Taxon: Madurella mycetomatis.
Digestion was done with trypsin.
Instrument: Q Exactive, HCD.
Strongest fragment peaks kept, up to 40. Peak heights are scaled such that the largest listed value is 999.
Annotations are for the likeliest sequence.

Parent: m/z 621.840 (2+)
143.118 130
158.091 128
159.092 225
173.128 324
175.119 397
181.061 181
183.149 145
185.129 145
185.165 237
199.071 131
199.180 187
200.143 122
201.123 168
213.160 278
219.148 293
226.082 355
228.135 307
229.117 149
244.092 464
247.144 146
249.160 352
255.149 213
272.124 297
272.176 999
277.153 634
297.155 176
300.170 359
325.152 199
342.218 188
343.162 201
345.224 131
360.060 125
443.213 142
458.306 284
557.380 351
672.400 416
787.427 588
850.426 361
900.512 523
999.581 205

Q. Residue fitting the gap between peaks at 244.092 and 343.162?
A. Measured gap 99.070 versus residue mass 99.068: a match to valine (V).

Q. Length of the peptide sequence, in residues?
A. 11 residues long.

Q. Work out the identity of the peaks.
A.
mz,ion
175.119,y1
345.224,y3
458.306,y4
557.380,y5
672.400,y6
787.427,y7
900.512,y8
999.581,y9
244.092,b2
343.162,b3
158.091,y1-NH3
226.082,b2-H2O
325.152,b3-H2O
443.213,internal VLN(deam)D

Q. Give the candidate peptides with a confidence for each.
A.
1) ENVLN(deam)DVLLGR | 99%

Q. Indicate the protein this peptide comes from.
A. Annexin (MMYC01_200170, A0A150AS49), residues 285 to 295.

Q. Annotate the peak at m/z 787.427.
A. The peak at m/z 787.427 is y7: the last 7 residues (NDVLLGR), charge 1+.

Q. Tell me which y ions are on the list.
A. y1, y3, y4, y5, y6, y7, y8 and y9.

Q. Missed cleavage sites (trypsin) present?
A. Missed sites: 0.